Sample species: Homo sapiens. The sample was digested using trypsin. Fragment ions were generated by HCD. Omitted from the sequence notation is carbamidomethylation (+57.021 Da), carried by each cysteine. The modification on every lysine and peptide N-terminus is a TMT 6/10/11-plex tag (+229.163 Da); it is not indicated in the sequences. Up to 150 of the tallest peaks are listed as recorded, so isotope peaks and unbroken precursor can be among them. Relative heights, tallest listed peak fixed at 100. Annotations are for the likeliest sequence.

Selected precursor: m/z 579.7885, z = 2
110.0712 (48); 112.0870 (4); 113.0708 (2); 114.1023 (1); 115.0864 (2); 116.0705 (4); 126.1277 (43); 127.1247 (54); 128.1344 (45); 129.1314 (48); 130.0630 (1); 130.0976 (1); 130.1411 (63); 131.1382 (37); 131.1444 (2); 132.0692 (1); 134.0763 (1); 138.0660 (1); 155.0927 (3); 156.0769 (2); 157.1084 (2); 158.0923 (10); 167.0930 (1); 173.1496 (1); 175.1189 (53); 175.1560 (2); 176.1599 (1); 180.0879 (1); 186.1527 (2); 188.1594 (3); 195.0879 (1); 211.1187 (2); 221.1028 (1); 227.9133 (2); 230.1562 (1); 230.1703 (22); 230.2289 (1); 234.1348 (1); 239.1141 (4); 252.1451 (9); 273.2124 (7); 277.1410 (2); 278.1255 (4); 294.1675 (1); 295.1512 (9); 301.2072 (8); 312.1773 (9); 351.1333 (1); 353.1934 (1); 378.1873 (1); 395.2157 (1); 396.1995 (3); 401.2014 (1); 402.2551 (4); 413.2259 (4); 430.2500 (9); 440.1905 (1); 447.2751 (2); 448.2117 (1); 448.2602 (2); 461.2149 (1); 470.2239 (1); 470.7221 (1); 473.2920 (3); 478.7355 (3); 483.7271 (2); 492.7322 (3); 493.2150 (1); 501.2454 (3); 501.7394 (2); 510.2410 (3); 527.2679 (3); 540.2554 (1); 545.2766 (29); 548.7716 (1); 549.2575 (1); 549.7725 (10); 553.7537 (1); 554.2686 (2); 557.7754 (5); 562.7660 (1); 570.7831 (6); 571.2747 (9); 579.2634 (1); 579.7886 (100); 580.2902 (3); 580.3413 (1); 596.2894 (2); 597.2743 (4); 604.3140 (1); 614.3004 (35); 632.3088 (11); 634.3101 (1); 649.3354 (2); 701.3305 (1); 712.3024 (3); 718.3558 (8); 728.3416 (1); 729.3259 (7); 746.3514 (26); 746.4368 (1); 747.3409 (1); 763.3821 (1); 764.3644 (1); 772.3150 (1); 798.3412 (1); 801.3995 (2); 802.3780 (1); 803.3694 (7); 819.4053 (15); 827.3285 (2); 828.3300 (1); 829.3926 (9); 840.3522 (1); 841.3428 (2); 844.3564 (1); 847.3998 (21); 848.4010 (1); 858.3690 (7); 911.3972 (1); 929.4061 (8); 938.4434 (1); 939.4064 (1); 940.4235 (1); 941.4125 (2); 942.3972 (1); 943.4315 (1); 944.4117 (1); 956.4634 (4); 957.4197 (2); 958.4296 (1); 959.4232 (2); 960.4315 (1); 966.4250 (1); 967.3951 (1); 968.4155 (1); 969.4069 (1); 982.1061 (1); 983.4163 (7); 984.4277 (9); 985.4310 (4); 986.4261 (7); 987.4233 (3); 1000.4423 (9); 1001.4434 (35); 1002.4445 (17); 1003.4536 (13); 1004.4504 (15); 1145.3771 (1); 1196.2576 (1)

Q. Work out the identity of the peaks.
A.
175.1189: y1+
312.1773: y2+
413.2259: y3+
527.2679: y4+
614.3004: y5+
729.3259: y6+
858.3690: y7+
301.2072: b1+
430.2500: b2+
545.2766: b3+
632.3088: b4+
746.3514: b5+
847.3998: b6+
492.7322: b7++
157.1084: y1-H2O+
158.0923: y1-NH3+
294.1675: y2-H2O+
295.1512: y2-NH3+
395.2157: y3-H2O+
396.1995: y3-NH3+
510.2410: y4-NH3+
596.2894: y5-H2O+
597.2743: y5-NH3+
712.3024: y6-NH3+
840.3522: y7-H2O+
841.3428: y7-NH3+
728.3416: b5-H2O+
829.3926: b6-H2O+
483.7271: b7-H2O++
273.2124: a1+
402.2551: a2+
604.3140: a4+
718.3558: a5+
819.4053: a6+
570.7831: prec-H2O++
571.2747: prec-NH3++
579.7886: prec++
211.1187: int(TH-CO)
221.1028: int(TH-H2O)
239.1141: int(TH)
440.1905: int(SNTH)
110.0712: immonium H
112.0870: immonium R-NH3
230.1703: tag ion
126.1277: reporter
127.1247: reporter
128.1344: reporter
129.1314: reporter
130.1411: reporter
131.1382: reporter
131.1444: reporter
580.2902: prec++ M+1
848.4010: b6+ M+1

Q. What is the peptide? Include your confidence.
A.
1) AEDSNTHR (99%)

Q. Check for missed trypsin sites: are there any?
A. Zero.

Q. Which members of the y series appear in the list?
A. y1, y2, y3, y4, y5, y6 and y7.